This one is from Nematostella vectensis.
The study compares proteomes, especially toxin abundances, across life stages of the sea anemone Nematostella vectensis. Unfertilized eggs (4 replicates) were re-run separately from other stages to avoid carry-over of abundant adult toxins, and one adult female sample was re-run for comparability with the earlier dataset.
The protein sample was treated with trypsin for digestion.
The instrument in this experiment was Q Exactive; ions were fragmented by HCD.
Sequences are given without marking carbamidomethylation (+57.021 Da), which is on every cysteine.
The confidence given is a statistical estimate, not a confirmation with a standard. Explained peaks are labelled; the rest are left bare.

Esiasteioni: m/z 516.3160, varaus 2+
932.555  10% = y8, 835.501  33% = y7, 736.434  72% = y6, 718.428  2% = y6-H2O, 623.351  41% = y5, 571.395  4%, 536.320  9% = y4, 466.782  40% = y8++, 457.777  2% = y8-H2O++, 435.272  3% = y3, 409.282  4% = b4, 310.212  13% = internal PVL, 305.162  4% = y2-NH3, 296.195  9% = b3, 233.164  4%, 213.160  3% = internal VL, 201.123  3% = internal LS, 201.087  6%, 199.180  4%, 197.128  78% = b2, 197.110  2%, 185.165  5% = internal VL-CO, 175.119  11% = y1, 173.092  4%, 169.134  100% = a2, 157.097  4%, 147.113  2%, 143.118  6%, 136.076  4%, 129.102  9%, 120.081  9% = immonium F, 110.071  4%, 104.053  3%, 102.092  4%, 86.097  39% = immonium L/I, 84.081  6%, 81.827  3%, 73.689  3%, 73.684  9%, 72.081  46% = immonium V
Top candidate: VPVLSTLFR (99%)
PTMs: none
Calculated mass: 1030.6175 Da
Precursor mass error: -0.1 ppm
Explained intensity: 87%
Bonds covered: 7 of 8
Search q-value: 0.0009
Neutral mass: 1030.617 Da
Termini: one end was not made by the enzyme
Residues the ladder does not order: L7-F8